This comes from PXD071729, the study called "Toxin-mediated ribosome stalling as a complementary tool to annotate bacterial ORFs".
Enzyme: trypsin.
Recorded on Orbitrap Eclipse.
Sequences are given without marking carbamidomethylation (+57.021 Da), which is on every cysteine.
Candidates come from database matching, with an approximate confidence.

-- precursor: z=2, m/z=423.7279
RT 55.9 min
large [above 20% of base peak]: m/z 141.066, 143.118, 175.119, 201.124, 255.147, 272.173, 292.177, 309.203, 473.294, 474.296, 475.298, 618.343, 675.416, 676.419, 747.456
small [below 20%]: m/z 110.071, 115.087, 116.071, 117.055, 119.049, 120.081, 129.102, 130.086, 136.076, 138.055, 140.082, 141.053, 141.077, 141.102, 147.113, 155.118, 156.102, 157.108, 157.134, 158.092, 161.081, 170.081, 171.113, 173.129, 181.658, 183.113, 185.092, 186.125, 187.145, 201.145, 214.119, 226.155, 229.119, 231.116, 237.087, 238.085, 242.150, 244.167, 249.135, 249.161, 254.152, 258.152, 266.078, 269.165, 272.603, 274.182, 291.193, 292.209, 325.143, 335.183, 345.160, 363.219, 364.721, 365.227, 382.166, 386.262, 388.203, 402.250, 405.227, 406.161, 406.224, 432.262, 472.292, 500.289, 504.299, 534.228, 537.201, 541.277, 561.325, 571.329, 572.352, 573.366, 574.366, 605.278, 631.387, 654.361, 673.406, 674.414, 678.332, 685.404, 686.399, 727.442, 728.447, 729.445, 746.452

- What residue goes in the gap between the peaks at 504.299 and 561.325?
  The step is 57.026; glycine (G) has residue mass 57.021 and matches it.

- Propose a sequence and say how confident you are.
  DIGGVMVR 99%

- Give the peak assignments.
  175.119 y1 +R | 274.182 y2 +V | 405.227 y3 +M | 504.299 y4 +V | 561.325 y5 +G | 618.343 y6 +G | 229.119 b2 +DI | 157.108 y1-H2O | 158.092 y1-NH3 | 388.203 y3-NH3 | 201.124 a2

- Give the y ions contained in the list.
  y1, y2, y3, y4, y5 and y6.

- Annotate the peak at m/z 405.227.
  The identity of the m/z 405.227 peak is y3: the last 3 residues (MVR), charge 1+.

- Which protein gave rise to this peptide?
  ESX-1 secretion-associated protein EspG1 (espG1, P96210), residues 103 to 110.